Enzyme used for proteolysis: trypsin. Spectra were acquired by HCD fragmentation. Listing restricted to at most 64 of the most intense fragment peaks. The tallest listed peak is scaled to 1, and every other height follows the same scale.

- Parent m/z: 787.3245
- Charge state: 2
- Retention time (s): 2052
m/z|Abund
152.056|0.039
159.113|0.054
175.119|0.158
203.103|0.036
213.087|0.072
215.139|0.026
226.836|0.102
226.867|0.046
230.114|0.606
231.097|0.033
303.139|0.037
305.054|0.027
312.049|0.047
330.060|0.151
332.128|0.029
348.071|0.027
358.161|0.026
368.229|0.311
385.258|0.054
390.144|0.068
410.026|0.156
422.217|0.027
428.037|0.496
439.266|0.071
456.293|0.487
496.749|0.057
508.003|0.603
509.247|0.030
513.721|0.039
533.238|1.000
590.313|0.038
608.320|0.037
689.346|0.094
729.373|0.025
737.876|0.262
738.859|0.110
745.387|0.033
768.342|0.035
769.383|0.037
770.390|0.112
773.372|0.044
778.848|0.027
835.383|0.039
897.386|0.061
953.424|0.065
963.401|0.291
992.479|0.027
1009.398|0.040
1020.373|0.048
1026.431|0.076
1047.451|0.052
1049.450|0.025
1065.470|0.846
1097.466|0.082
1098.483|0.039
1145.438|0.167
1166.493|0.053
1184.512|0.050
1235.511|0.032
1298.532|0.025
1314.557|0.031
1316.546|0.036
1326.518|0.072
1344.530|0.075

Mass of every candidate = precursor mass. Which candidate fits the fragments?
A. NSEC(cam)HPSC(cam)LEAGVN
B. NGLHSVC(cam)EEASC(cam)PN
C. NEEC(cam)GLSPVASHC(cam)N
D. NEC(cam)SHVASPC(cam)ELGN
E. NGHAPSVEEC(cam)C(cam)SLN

Selected: B, NGLHSVC(cam)EEASC(cam)PN.

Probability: 0.99
Labelled peaks: [(213.087, "y_2-17"), (230.114, "y_2"), (390.144, "y_3"), (422.217, "b_4"), (509.247, "b_5"), (513.721, "b_9^2"), (590.313, "b_6-18"), (608.320, "b_6"), (768.342, "b_7"), (897.386, "b_8"), (1009.398, "b_9-17"), (1026.431, "b_9"), (1097.466, "b_10"), (1166.493, "b_11-18"), (1184.512, "b_11"), (1326.518, "b_12-18"), (1344.530, "b_12")]